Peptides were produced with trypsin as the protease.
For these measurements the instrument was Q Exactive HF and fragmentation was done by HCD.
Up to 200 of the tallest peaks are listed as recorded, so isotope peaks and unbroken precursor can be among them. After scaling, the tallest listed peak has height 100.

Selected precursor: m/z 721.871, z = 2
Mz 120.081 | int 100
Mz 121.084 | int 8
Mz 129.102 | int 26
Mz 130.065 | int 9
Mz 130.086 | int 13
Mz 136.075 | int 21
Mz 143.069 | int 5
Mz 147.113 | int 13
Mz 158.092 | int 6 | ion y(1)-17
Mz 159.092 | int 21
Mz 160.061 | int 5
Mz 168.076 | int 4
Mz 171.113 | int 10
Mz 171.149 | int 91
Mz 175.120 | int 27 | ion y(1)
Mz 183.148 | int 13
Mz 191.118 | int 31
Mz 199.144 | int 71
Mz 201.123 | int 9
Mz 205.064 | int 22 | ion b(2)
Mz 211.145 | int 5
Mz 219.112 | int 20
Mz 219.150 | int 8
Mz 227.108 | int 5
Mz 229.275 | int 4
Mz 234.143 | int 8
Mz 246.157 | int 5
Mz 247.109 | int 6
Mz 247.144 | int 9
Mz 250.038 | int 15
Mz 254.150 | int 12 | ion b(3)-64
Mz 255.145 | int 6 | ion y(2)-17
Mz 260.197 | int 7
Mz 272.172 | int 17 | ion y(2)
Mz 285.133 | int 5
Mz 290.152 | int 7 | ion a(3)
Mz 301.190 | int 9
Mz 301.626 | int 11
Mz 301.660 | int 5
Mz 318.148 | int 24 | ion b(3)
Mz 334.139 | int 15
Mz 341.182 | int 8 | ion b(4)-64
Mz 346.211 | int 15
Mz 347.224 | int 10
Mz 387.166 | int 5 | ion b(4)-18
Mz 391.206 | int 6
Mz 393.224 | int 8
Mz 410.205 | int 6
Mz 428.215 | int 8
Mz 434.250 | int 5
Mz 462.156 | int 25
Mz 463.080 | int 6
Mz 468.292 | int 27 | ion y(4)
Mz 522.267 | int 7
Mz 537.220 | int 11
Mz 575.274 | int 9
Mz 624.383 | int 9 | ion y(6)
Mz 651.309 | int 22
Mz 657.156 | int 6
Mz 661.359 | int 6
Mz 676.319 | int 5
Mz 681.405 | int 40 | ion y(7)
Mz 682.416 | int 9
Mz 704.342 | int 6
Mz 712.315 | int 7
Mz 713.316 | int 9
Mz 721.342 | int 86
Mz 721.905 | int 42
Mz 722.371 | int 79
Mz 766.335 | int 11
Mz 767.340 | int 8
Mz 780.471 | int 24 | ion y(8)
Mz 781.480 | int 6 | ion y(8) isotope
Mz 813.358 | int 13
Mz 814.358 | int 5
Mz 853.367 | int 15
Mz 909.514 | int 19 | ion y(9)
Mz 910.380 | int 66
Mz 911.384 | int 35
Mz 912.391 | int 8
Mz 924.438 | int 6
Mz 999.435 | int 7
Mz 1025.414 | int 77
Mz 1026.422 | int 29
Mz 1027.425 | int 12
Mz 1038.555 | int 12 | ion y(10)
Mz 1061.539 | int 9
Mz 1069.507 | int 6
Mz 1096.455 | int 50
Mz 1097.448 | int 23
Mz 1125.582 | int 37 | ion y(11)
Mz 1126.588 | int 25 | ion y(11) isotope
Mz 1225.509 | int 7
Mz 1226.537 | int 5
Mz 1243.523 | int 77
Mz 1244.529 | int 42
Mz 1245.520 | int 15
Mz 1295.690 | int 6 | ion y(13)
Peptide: M[Oxidation]GLSEEVGGVPVPR, probability 99%
Modified residues: oxidation on M1; Share of listed intensity explained: 18%; Bond coverage: 11 of 13; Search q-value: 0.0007; Precursor neutral mass: 1441.727 Da